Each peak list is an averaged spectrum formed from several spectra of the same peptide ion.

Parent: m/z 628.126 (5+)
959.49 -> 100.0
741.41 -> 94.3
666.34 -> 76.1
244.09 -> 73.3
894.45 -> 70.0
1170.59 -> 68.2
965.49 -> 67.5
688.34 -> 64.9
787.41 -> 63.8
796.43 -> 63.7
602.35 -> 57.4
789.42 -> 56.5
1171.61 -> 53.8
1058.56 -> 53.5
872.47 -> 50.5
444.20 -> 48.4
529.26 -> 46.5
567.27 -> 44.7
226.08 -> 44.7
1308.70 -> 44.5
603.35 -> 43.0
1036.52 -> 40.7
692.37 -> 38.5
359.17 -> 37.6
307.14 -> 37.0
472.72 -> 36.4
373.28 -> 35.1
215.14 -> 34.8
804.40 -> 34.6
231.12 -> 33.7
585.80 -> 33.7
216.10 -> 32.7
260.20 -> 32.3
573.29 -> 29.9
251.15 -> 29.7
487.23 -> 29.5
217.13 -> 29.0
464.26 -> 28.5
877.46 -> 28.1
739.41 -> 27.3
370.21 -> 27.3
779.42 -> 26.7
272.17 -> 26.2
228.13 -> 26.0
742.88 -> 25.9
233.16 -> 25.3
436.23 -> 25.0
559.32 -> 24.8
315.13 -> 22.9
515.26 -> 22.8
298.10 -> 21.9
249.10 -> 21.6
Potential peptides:
1) AMVQHVIDAAN(deam)ELGAAHVHLVYGHGGDLLK, 0.99
Chemical formula: C139H218N40O41S
Explained intensity: 52%
From protein: Bifunctional protein GlmU (glmU, P0ACC7)
Location: 34-63
Taxon: Escherichia coli
Stretches of unproven order: A1-H5, N11-L13, G14-V18, H19-L20, G25-D27, L29-K30
What each peak is: 959.49 y9, 666.34 b6, 894.45 b8, 1170.59 y23-H2O++, 965.49 b9, 688.34 b13-H2O++, 796.43 y8, 602.35 y6, 1058.56 y10, 872.47 y17++, 567.27 b5, 1308.70 y12, 603.35 y6 M+1, 1036.52 b10, 359.17 int. MVQ, 373.28 y3, 231.12 int. MV, 260.20 y2, 251.15 int. HL, 464.26 int. VQHV, 739.41 y7, 370.21 y7++, 779.42 b7, 228.13 int. VQ

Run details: The sample originates from Escherichia coli. MS/MS fragmentation: HCD.